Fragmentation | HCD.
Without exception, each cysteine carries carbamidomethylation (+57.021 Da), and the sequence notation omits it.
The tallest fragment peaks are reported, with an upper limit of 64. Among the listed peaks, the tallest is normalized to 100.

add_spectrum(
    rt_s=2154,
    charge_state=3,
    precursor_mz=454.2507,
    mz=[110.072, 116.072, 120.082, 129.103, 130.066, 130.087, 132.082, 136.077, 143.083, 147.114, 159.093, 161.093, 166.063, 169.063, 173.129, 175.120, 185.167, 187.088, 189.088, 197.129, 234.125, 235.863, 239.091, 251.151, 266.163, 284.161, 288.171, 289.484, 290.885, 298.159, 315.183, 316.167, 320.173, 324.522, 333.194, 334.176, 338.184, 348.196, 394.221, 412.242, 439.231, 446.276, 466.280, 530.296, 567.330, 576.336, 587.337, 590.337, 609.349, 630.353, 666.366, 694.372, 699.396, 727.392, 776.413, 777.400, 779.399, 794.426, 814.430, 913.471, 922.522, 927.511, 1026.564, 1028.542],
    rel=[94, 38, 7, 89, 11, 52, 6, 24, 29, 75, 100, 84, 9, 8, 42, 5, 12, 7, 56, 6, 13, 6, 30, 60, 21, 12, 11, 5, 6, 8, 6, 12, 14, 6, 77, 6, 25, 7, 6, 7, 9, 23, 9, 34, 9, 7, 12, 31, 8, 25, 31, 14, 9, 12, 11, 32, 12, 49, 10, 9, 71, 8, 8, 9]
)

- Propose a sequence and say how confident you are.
  (pyro)-QDVLKQGYLWK (prob. 90%)

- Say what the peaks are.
  y1-H2O (129.103), y1-NH3 (130.087), immonium Y (136.077), y1 (147.114), immonium W (159.093), b5++ (284.161), y2-H2O (315.183), y2-NH3 (316.167), y2 (333.194), internal-GYL (334.176), b6++ (348.196), y3 (446.276), y4 (609.349), y5 (666.366), y6-NH3 (777.400), y6 (794.426), y7 (922.522), b9 (1028.542)

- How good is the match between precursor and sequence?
  The theoretical value, m/z 454.2468, yields a relative error of +8.5 ppm.

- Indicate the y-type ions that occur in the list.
  y1, y2, y3, y4, y5, y6 and y7.